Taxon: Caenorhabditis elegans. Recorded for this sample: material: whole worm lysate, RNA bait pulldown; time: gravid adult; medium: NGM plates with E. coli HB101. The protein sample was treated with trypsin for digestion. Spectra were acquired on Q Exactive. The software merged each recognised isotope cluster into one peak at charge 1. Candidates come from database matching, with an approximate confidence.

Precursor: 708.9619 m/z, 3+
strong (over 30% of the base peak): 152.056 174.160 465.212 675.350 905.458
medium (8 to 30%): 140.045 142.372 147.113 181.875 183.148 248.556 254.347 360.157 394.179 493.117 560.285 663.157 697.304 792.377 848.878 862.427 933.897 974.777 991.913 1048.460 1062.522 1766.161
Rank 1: DGSSPFDNQEEDEPIASC[Carbamidomethyl]K
Confidence: highly likely
Mods: carbamidomethylation on C18 | Chemical formula: C86H129N23O38S | Error: +2.3 ppm | Share of listed intensity explained: 34% | Bond coverage: 5 of 18 | Observed mass: 2123.864 Da | Residues whose order the peaks leave open: D1-E10, E11-E13, P14-I15, S17-C18
Fragment assignments: 147.113 -> y1, 394.179 -> y3, 465.212 -> y4, 675.350 -> y6, 1048.460 -> y9, 560.285 -> y5-H2O, 360.157 -> internal-PFD